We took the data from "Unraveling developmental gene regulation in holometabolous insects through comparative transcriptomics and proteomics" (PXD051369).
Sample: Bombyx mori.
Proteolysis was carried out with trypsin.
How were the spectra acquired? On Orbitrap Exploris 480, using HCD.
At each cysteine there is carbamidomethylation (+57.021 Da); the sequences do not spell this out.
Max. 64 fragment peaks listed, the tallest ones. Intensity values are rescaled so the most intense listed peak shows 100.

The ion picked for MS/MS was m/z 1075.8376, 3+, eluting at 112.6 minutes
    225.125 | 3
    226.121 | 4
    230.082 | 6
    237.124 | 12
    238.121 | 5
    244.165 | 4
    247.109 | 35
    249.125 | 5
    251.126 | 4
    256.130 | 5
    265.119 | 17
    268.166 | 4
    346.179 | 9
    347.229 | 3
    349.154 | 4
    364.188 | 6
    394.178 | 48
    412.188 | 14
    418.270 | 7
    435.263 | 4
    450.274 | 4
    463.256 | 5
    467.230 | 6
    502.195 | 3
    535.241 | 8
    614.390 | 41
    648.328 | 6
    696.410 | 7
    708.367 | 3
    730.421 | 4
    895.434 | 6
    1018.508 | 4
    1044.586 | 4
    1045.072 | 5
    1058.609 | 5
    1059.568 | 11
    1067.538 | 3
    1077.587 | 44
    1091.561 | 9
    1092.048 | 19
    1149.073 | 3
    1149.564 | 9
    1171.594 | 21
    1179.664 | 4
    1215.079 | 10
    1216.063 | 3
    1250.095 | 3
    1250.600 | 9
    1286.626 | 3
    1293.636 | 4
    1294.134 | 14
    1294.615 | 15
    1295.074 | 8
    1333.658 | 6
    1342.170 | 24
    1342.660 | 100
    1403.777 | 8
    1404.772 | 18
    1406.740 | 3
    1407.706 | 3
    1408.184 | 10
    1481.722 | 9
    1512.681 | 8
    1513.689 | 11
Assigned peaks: y9 = 1171.59, y10 = 1286.63, y20++ = 1250.10, b2 = 265.12, b3 = 412.19, b2-H2O = 247.11, b3-H2O = 394.18, a2 = 237.12, int(PSA-H2O) = 238.12, int(PSA) = 256.13, int(PSAMD) = 502.20
Suggested sequence: YTFMPSAMDFYQTSLRDPAFYQLYNR
ID confidence: 90%
Competing matches: none
Mods: none | Monoisotopic mass: 3224.4736 Da | Share of listed intensity explained: 24% | Bonds covered: 5 of 25 | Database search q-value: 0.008 | Precursor neutral mass: 3224.491 Da | Order not shown by the fragments: Y1-T2, M4-S6, A7-R16, P18-R26